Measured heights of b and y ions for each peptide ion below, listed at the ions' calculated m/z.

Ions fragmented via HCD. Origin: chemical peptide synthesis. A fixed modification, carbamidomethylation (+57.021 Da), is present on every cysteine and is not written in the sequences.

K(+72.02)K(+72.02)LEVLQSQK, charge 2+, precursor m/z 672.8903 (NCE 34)
147.113 / 26 y1
275.171 / 8 y2
362.203 / 41 y3
401.239 / 48 b2
490.262 / 13 y4
514.324 / 23 b3
603.346 / 29 y5
643.366 / 11 b4
702.414 / 21 y6
742.435 / 13 b5
831.457 / 35 y7
855.519 / 4 b6
944.541 / 100 y8
983.577 / 13 b7
1144.657 / 20 y9

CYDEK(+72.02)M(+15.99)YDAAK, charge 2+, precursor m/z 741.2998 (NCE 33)
147.113 / 47 y1
218.150 / 39 y2
289.187 / 53 y3
404.214 / 45 y4
457.718 / 6 y7++
567.277 / 54 y5
714.313 / 46 y6
914.429 / 36 y7
1043.471 / 32 y8
1158.498 / 100 y9
1321.562 / 15 y10

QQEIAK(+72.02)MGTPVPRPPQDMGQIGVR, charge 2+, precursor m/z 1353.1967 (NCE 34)
175.119 / 11 y1
386.167 / 6 b3
499.251 / 4 b4
760.413 / 34 y7
1197.604 / 8 y11
1353.706 / 100 y12

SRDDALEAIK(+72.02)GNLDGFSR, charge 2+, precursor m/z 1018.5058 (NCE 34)
175.119 / 46 y1
244.140 / 9 b2
262.151 / 9 y2
359.167 / 16 b3
466.241 / 100 y4
474.194 / 51 b4
658.315 / 6 b6
787.358 / 15 b7
808.395 / 10 y7
858.395 / 13 b8
865.416 / 10 y8
971.479 / 13 b9
1065.532 / 13 y9
1171.595 / 15 b10
1178.616 / 8 y10
1249.654 / 27 y11
1342.660 / 6 b12
1378.696 / 15 y12
1562.817 / 22 y14
1570.771 / 47 b14

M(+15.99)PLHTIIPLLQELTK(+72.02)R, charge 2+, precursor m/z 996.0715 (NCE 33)
175.119 / 29 y1
245.095 / 14 b2
358.180 / 11 b3
495.238 / 8 b4
589.367 / 8 y4
596.286 / 6 b5
709.370 / 5 b6
822.454 / 7 b7
846.468 / 5 y6
1169.689 / 100 y9
1282.773 / 37 y10
1395.857 / 31 y11
1496.905 / 47 y12
1633.964 / 18 y13
1747.048 / 7 y14

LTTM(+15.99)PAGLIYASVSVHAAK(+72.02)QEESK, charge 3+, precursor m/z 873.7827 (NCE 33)
147.113 / 3 y1
182.097 / 1 y3++
215.139 / 38 b2
316.187 / 2 b3
463.222 / 3 b4
599.807 / 4 y10++
829.435 / 6 b16++
891.442 / 1 y7
1152.581 / 100 y21++
1193.602 / 3 b22++
1198.606 / 4 y10
1203.104 / 18 y22++
1253.628 / 4 y23++
1657.862 / 16 b16

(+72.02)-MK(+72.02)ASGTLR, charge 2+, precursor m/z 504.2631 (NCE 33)
175.119 / 16 y1
204.069 / 6 b1
288.203 / 3 y2
389.251 / 2 y3
402.732 / 4 y7++
404.185 / 20 b2
446.272 / 12 y4
475.222 / 2 b3
533.304 / 44 y5
604.341 / 100 y6
804.457 / 26 y7

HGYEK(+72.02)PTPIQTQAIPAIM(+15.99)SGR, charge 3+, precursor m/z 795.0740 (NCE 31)
175.119 / 43 y1
290.150 / 8 y5++
319.172 / 4 y3
358.151 / 8 b3
374.195 / 22 y7++
392.685 / 2 b6++
430.737 / 1 y8++
443.209 / 9 b7++
466.208 / 13 y4
466.255 / 5 y9++
487.194 / 11 b4
548.277 / 21 b9++
579.292 / 2 y5
580.808 / 6 y11++
612.306 / 2 b10++
650.329 / 9 y6
687.310 / 14 b5
726.859 / 1 b12++
747.382 / 100 y7
749.906 / 5 y14++
762.378 / 31 b13++
818.920 / 4 b14++
860.466 / 23 y8
885.410 / 62 b7
931.503 / 48 y9
959.507 / 4 b17++
1013.536 / 7 y18++
1095.067 / 3 y19++
1095.547 / 17 b9
1160.609 / 13 y11
1223.605 / 13 b10
1288.668 / 3 y12
1324.653 / 7 b11
1452.712 / 3 b12
1498.805 / 3 y14
1523.749 / 1 b13
1636.833 / 2 b14